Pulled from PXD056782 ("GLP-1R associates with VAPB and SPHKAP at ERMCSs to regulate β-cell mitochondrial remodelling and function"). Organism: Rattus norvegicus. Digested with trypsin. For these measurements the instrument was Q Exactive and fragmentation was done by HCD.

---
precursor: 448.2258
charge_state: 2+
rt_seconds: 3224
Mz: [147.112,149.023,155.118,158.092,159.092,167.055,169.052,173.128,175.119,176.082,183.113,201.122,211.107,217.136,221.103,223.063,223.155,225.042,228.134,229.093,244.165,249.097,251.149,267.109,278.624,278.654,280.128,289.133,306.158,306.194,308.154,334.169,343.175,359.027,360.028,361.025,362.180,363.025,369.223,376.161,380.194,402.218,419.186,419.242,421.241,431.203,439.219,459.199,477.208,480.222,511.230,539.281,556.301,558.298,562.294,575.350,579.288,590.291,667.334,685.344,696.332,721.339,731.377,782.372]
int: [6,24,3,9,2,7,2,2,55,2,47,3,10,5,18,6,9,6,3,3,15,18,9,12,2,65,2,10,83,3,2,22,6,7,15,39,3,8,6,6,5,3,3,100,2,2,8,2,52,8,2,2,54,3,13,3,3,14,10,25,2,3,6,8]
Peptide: [Gln->pyro-Glu]-QVEHIMR 0.99
PTMs: cyclisation to pyroglutamate on the N-terminus; Formula: C38H62N12O11S; Precursor error: -1.3 ppm; Intensity explained: 73%; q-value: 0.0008; Protein: Thymidylate synthase (Tyms, P45352); Protein positions: 30-36; Taxon: Rattus norvegicus; Neutral mass: 894.437 Da; Residues whose order the peaks leave open: Q1-V2
Fragment assignments: y1 = 175.12 | y2 = 306.16 | y3 = 419.24 | y4 = 556.30 | y4^2+ = 278.65 | y5 = 685.34 | y5^2+ = 343.18 | b2 = 211.11 | b4 = 477.21 | b5 = 590.29 | b6 = 721.34 | y1-NH3 = 158.09 | y2-NH3 = 289.13 | y3-NH3 = 402.22 | y5-H2O = 667.33 | y5-H2O^2+ = 334.17 | b4-H2O = 459.20 | a2 = 183.11 | a5 = 562.29 | p-H2O^2+ = 439.22 | internal HI-CO = 223.16 | internal EH-H2O = 249.10 | internal HI = 251.15 | internal EH = 267.11 | internal EHI-H2O = 362.18 | internal EHI = 380.19 | internal EHIM = 511.23